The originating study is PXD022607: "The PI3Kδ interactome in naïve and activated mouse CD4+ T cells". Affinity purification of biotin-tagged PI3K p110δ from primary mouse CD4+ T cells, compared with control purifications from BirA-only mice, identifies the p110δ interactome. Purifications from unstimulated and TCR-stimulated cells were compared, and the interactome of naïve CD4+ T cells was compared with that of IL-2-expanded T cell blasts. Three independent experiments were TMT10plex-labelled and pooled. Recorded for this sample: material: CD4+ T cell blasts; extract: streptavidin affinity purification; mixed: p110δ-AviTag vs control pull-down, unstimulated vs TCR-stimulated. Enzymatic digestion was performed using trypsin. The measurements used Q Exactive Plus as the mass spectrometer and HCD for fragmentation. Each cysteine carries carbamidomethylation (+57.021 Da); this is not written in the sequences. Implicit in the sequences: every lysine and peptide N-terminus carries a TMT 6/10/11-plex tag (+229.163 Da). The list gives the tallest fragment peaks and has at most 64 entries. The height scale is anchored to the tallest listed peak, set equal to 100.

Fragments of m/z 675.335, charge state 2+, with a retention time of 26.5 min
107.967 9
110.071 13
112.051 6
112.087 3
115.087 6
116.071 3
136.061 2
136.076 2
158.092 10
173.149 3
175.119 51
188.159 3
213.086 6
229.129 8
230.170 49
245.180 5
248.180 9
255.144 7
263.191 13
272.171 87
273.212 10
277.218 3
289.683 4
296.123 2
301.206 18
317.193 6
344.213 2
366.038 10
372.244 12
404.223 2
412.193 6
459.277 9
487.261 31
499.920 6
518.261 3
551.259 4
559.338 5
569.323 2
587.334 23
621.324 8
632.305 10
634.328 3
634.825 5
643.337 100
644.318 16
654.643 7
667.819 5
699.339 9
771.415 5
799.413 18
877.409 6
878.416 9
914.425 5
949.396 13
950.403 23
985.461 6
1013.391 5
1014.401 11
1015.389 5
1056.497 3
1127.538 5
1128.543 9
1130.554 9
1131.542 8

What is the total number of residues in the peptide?
11 residues.

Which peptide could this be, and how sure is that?
1. AASQPDM(ox)SAAR, secure

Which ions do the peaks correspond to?
112.087 → imm R-NH3
158.092 → y1-NH3
175.119 → y1
229.129 → y2-NH3
230.170 → whole tag
273.212 → a1
301.206 → b1
317.193 → y3
372.244 → b2
404.223 → y4
459.277 → b3
487.261 → y5-CH4SO
551.259 → y5
559.338 → a4
569.323 → b4-H2O
587.334 → b4
643.337 → parent-CH4SO^2+
699.339 → y7-CH4SO
771.415 → a6
799.413 → b6
914.425 → y9-CH4SO
985.461 → y10-CH4SO

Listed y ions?
y1, y3, y4 and y5.

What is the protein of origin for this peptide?
Nuclear receptor co-repressor 1 (Ncor1, Q3UV08), residues 651 to 661.

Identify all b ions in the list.
b1, b2, b3, b4 and b6.